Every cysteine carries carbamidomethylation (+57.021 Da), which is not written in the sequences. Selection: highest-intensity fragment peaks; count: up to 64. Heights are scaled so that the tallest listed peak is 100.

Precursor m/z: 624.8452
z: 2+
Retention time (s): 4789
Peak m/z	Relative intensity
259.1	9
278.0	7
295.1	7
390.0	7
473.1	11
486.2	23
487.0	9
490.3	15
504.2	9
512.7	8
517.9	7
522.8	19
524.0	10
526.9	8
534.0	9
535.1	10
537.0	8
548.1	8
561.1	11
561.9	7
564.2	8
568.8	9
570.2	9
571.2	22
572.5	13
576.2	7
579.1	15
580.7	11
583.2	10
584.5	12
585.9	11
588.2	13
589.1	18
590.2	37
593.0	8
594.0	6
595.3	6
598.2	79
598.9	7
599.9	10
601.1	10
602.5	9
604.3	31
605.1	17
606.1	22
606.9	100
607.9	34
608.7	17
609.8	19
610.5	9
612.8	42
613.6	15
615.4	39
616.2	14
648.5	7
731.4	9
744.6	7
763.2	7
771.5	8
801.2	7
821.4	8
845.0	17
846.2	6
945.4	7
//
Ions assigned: y6 = 731.4; y8 = 945.4; y9++ = 522.8; b7 = 744.6; p-H2O++ = 615.4
Candidate: GFVVDILDKDK, probability 90%
Chemical formula: C57H93N13O18
Theoretical neutral mass: 1247.6762 Da
Precursor mass error: -0.2 ppm
Share of listed intensity explained: 8%
Backbone bonds with an ion: 4 of 10
Precursor neutral mass: 1247.676 Da
Stretches of unproven order: G1-F2, V4-D5, D8-K11

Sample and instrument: The biological material was derived from Pieris rapae rapae. The study characterizes the sperm proteome of the Cabbage White butterfly, comparing fertilizing eupyrene sperm with anucleate apyrene sperm. Sperm morphs were separated by panning from wild-caught adult males, pooled three males per biological replicate (six per morph), and analyzed label-free with technical replicates. Sample conditions: health: wild-caught adult male. The peptides result from digestion with trypsin. MS2 spectra: CID, acquired on Orbitrap Fusion Lumos. Expect fragment mass errors of up to 0.5 m/z.